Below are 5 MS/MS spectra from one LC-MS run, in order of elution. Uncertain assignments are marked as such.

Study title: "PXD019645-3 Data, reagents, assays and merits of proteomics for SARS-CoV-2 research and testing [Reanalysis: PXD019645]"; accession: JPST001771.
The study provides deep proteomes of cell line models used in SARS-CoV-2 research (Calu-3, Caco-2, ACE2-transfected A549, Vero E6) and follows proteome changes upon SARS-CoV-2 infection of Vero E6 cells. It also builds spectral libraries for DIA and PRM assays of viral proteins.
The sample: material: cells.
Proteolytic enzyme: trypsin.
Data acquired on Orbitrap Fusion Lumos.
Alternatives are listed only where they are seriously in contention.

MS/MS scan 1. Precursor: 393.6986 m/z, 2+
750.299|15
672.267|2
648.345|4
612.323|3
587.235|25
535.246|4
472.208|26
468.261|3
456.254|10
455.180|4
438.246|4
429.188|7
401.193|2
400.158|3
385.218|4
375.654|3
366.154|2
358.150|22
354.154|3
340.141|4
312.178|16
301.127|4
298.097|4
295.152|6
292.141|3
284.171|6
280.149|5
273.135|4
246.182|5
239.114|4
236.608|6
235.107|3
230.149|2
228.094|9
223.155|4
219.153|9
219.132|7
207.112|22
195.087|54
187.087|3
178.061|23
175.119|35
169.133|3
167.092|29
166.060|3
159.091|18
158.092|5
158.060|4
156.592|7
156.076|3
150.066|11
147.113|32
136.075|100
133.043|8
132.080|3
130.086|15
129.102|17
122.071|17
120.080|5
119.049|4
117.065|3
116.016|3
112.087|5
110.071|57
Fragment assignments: [(110.071, "imm(H)"), (117.065, "a2"), (129.102, "y1-H2O"), (130.086, "y1-NH3"), (147.113, "y1"), (159.091, "imm(W)"), (284.171, "y2"), (385.218, "y3"), (438.246, "y4-H2O"), (456.254, "y4")]
Likeliest peptide: GSWATHK
Posterior probability: 70%
Precursor neutral mass: 785.383 Da

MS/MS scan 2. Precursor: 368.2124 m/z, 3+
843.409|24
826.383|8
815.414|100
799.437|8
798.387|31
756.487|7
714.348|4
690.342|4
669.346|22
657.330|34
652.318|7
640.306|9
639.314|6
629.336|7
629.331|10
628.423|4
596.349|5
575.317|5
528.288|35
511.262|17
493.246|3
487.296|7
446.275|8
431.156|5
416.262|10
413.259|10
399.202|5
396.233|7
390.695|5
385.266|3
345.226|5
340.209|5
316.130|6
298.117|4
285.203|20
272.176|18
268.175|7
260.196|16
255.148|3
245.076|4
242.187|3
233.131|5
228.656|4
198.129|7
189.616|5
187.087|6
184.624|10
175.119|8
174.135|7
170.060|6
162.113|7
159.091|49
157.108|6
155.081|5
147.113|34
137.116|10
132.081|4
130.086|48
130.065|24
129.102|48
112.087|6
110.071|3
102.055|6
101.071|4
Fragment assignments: none
Likeliest peptide: not identified
Precursor neutral mass: 1101.615 Da

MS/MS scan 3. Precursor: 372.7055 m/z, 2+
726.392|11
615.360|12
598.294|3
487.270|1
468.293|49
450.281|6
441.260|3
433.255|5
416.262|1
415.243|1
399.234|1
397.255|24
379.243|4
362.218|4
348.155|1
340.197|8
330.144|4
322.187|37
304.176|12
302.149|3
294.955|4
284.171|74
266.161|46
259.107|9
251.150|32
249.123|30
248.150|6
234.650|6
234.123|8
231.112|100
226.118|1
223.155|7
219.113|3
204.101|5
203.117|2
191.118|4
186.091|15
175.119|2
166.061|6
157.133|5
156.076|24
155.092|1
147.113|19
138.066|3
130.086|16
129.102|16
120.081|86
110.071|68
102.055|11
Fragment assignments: none
Likeliest peptide: no confident match
Precursor neutral mass: 743.396 Da

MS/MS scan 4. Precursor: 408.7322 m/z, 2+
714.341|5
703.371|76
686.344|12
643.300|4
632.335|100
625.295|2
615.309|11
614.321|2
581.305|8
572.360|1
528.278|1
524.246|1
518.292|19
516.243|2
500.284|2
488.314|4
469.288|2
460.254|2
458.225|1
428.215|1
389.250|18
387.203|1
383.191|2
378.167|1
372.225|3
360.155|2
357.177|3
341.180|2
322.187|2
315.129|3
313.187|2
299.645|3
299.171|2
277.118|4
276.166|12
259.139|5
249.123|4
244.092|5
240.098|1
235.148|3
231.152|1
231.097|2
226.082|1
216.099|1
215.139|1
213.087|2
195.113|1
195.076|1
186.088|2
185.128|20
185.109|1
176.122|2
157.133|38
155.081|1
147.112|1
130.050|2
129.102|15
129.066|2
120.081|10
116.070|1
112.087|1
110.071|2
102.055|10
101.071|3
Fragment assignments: [(101.071, "internal-AG-CO"), (129.066, "internal-AG"), (129.102, "y1-H2O"), (147.112, "y1"), (157.133, "a2"), (185.128, "b2"), (186.088, "internal-AN"), (244.092, "internal-AGD"), (315.129, "internal-AGDA"), (357.177, "b4"), (372.225, "y3-NH3"), (389.250, "y3"), (428.215, "b5"), (524.246, "b6-H2O"), (614.321, "y6-H2O"), (615.309, "y6-NH3"), (632.335, "y6"), (686.344, "y7-NH3"), (703.371, "y7")]
Likeliest peptide: IAGDANKK
Posterior probability: 70%
Precursor neutral mass: 815.450 Da

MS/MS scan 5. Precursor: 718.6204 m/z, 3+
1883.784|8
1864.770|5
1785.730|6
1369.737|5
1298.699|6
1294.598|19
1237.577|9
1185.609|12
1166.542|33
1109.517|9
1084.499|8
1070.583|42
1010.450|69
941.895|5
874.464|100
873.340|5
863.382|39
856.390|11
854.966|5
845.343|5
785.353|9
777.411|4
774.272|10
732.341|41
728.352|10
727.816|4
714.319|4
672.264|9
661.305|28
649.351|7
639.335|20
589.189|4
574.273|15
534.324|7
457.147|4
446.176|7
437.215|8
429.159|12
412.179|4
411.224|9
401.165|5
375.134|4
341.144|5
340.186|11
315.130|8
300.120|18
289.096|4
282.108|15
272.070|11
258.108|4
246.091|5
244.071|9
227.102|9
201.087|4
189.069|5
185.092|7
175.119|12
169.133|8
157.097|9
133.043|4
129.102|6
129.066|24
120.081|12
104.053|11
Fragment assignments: none
Likeliest peptide: none found
Precursor neutral mass: 2152.839 Da
Some peaks fit a peptide that may have been co-isolated: MGGEAPELALDPVPQDASTKK, charge 3, m/z 718.70; its peaks: b2 189.069, b3 246.091, b4 375.134, y5 534.324, y6 649.351, b7 672.264, y7 777.411, b8 785.353, b9 856.390, y8 874.464, y10 1070.583, b11 1084.499, y11 1185.609, y12 1298.699, y13 1369.737